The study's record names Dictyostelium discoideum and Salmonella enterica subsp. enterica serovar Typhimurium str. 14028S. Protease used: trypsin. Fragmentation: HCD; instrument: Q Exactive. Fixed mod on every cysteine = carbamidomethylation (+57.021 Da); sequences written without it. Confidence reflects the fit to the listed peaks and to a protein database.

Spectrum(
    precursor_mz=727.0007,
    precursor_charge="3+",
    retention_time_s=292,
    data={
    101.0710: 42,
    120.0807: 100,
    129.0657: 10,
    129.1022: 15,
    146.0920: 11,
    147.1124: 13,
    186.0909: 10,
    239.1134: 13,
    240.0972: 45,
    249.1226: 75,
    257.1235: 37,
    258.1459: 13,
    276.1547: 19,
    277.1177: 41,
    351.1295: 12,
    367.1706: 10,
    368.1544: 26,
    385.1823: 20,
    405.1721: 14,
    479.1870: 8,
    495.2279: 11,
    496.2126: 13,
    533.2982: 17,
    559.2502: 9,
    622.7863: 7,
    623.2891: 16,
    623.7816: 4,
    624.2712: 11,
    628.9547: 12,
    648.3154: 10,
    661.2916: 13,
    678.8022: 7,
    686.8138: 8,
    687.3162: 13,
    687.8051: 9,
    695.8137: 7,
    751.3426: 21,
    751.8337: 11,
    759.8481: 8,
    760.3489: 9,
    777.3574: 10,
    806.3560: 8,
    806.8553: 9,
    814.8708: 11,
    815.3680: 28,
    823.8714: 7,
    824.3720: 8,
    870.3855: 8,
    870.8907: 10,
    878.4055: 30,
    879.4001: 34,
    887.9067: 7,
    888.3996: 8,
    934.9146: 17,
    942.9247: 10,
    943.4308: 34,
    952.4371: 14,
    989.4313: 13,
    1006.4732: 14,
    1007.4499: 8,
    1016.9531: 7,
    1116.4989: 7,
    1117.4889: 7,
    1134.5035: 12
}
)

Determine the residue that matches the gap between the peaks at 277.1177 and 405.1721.
The residue matching the gap of 128.0544 is glutamine (Q), residue mass 128.0586.

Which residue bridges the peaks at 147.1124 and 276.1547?
The gap amounts to 129.0423; the matching residue is glutamate (E) at residue mass 129.0426.

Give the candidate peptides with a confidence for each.
FEQQQQQQQQTEDKEEK
Match confidence: 0.99
Lower-ranked matches: none

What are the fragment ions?
120.0807 (immonium F), 249.1226 (a2), 101.0710 (immonium Q), 277.1177 (b2), 257.1235 (internal-QQ), 943.4308 (b15-18(2+)), 879.4001 (b14-17(2+)), 878.4055 (y7), 815.3680 (y13-17(2+)), 751.3426 (y12-17(2+)), 385.1823 (internal-QQQ), 276.1547 (y2), 533.2982 (y4), 623.2891 (y10-17(2+)), 129.1022 (y1-18), 1006.4732 (y8), 952.4371 (b15(2+)), 405.1721 (b3), 661.2916 (b5), 687.3162 (y11-17(2+)), 258.1459 (y2-18), 989.4313 (y8-17), 147.1124 (y1), 814.8708 (y13-18(2+)), 495.2279 (y8-17(2+)), 942.9247 (y15-18(2+)), 777.3574 (y6), 648.3154 (y5), 760.3489 (y6-17), 559.2502 (y9-17(2+)), 759.8481 (y12(2+)), 1007.4499 (y16-18(2+)), 824.3720 (y13(2+) 13C), 686.8138 (y11-18(2+)), 1117.4889 (y9-17), 695.8137 (y11(2+)), 622.7863 (y10-18(2+)), 1016.9531 (b16(2+)), 1116.4989 (y9-18), 887.9067 (b14(2+)), 823.8714 (y13(2+))

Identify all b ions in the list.
b2, b3, b5, b14, b15 and b16.